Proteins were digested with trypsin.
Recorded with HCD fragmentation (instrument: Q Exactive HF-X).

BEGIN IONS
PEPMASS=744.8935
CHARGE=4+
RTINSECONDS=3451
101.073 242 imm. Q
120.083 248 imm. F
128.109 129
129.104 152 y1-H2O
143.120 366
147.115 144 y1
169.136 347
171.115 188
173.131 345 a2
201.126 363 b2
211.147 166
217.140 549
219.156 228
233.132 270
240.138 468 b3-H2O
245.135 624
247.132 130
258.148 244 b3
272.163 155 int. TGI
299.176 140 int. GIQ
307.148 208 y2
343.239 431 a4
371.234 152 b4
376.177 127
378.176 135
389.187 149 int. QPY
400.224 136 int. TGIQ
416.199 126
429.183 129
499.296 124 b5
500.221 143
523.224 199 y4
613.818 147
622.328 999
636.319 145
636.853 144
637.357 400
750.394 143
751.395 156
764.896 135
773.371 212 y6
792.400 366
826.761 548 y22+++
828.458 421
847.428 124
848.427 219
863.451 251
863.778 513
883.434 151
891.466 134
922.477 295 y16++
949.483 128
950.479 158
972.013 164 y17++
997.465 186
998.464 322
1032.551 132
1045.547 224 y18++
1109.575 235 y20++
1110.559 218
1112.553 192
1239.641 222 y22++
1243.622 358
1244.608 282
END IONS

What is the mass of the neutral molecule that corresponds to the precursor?
2975.545 Da, where the mass equals 4 times (m/z − 1.00728).

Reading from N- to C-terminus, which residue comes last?
Residue: lysine (K).

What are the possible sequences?
VTGIQPYGAFVSLDKETQGLVHISEC(cam)K
Est. probability: 99%

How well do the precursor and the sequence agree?
Since the calculated m/z is 744.8838, the error works out to +13.0 ppm.